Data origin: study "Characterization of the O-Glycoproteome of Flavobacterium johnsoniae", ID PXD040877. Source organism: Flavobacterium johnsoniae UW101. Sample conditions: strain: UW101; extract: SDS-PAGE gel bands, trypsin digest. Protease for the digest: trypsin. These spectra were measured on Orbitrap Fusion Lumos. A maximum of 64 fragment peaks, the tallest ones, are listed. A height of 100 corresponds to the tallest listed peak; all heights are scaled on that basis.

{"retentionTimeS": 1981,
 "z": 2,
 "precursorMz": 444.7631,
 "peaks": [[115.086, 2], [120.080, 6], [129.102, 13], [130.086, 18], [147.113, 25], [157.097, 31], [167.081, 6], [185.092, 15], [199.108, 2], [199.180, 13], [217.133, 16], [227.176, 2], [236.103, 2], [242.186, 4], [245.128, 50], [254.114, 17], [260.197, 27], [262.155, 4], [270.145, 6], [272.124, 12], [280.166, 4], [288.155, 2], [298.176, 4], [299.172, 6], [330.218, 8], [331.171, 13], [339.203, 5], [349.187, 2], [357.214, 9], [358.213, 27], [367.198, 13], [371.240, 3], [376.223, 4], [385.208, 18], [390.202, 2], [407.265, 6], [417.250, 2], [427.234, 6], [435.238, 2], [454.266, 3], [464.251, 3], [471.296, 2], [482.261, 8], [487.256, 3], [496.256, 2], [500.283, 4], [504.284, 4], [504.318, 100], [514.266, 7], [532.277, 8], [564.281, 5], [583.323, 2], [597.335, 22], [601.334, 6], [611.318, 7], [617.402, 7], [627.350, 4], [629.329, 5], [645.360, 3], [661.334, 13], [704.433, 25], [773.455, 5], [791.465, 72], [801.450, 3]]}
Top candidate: PSSLPFIK, 99%
Modified residues: none; Theoretical neutral mass: 887.5117 Da; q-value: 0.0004; Species: Flavobacterium johnsoniae; Precursor neutral mass: 887.512 Da; Residues the ladder does not order: none
Matched peaks:
imm(F): 120.080
y1-H2O: 129.102
y1-NH3: 130.086
y1: 147.113
a2: 157.097
b2-H2O: 167.081
b2: 185.092
internal PF-CO: 217.133
y2-H2O: 242.186
internal PF: 245.128
b3-H2O: 254.114
y2: 260.197
internal SSL-H2O: 270.145
b3: 272.124
internal SLP-H2O: 280.166
internal SSL: 288.155
internal SLP: 298.176
a4: 357.214
internal LPF: 358.213
b4-H2O: 367.198
b4: 385.208
y3: 407.265
a5: 454.266
b5-H2O: 464.251
internal LPFI: 471.296
b5: 482.261
y4: 504.318
a6: 601.334
b6-H2O: 611.318
y5: 617.402
b6: 629.329
y6: 704.433
y7-H2O: 773.455
y7: 791.465